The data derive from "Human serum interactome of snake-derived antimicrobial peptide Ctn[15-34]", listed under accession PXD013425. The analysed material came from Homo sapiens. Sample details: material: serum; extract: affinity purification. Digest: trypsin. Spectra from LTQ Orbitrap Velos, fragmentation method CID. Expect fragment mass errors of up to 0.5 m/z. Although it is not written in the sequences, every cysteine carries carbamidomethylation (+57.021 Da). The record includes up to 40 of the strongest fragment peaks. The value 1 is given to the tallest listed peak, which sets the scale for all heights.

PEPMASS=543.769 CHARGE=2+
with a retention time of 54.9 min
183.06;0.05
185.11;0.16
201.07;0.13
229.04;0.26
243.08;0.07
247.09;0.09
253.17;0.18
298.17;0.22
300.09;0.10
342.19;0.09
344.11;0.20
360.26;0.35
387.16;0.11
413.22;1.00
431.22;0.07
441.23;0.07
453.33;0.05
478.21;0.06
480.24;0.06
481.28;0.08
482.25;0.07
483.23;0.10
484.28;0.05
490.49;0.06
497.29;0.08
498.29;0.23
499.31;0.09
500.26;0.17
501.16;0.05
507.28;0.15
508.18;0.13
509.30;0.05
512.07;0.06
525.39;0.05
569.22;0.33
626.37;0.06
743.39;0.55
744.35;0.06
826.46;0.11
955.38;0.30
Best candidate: DLDPGAGSLEI
Probability: 0.99
Molecular formula: C46H75N11O19
Matched intensity: 61%
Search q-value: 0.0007
Protein's organism: Homo sapiens
Specificity: one end was not made by the enzyme
Annotation: 743.39 (y8), 229.04 (b2), 344.11 (b3), 441.23 (b4), 498.29 (b5), 569.22 (b6), 626.37 (b7), 826.46 (b9), 955.38 (b10), 243.08 (y2-H2O), 500.26 (y5-H2O), 480.24 (b5-H2O), 201.07 (a2), 413.22 (a4), 499.31 (b5+i), 501.16 (y5-H2O+i), 744.35 (y8+i)